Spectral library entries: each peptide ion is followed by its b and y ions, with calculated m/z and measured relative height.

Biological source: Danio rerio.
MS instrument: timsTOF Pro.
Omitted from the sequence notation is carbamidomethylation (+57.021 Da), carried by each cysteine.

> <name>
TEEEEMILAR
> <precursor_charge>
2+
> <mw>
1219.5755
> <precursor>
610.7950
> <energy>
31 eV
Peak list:
603.365|100% <y5>
732.407|65% <y6>
246.156|64% <y2>
231.098|52% <b2>
861.450|51% <y7>
990.492|51% <y8>
359.240|49% <y3>
360.140|43% <b3>
472.324|43% <y4>
749.266|40% <b6>
489.183|32% <b4>
1046.471|9% <b9>

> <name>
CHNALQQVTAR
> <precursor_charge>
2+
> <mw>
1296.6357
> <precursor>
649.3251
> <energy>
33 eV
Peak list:
596.261|100% <b5>
574.331|92% <y5>
702.389|81% <y6>
298.097|77% <b2>
412.140|65% <b3>
347.204|63% <y3>
446.272|48% <y4>
1123.531|48% <b10>
886.510|46% <y8>
246.156|45% <y2>
483.177|36% <b4>
951.447|35% <b8>
815.473|33% <y7>
852.378|26% <b7>
724.320|11% <b6>
1000.553|11% <y9>

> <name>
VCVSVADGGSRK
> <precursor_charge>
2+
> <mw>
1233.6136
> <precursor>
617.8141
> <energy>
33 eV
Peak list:
876.453|100% <y9>
690.353|64% <y7>
504.289|56% <y5>
789.421|54% <y8>
975.522|53% <y10>
619.316|51% <y6>
359.175|39% <b3>
447.267|36% <y4>
260.106|33% <b2>
731.339|31% <b7>
446.207|23% <b4>
390.246|16% <y3>
303.214|11% <y2>